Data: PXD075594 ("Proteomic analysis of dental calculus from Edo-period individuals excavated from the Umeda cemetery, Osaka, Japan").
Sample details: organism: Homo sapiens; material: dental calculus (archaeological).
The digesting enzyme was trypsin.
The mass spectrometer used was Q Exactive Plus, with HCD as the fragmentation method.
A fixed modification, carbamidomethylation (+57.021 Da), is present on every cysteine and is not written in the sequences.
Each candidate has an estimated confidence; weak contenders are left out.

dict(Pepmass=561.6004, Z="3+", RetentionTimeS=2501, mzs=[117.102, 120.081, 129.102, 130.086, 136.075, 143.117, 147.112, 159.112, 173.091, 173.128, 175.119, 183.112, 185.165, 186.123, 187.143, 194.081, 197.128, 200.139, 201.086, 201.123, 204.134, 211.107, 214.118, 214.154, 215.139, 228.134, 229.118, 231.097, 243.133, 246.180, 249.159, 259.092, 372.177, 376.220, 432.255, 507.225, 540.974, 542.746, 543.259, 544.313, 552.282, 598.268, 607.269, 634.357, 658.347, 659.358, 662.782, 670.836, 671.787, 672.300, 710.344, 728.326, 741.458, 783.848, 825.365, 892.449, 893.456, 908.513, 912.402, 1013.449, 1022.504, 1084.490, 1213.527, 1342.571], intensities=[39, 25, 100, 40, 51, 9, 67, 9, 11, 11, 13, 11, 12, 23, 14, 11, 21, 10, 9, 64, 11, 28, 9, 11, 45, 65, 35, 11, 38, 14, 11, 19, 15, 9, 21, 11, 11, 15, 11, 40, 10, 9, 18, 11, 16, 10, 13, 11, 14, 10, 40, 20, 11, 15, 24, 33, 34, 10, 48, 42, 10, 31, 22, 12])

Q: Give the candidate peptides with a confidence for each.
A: {"VQIEEATSDYDREK": "99%"}

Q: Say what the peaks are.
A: 147.112 y1+; 432.255 y3+; 710.344 y5+; 825.365 y6+; 912.402 y7+; 1013.449 y8+; 507.225 y8++; 1084.490 y9+; 542.746 y9++; 1213.527 y10+; 607.269 y10++; 1342.571 y11+; 671.787 y11++; 728.326 y12++; 228.134 b2+; 129.102 y1-H2O+; 130.086 y1-NH3+; 598.268 y10-H2O++; 662.782 y11-H2O++; 783.848 y13-NH3++; 211.107 b2-NH3+; 200.139 a2+; 173.091 internal-AT; 201.086 internal-EA; 215.139 internal-IE-CO; 231.097 internal-EE-CO; 243.133 internal-IE; 259.092 internal-EE; 372.177 internal-IEE; 136.075 Imm-Y

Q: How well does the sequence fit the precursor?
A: The mass error is -0.1 ppm, as the calculated m/z is 561.6004.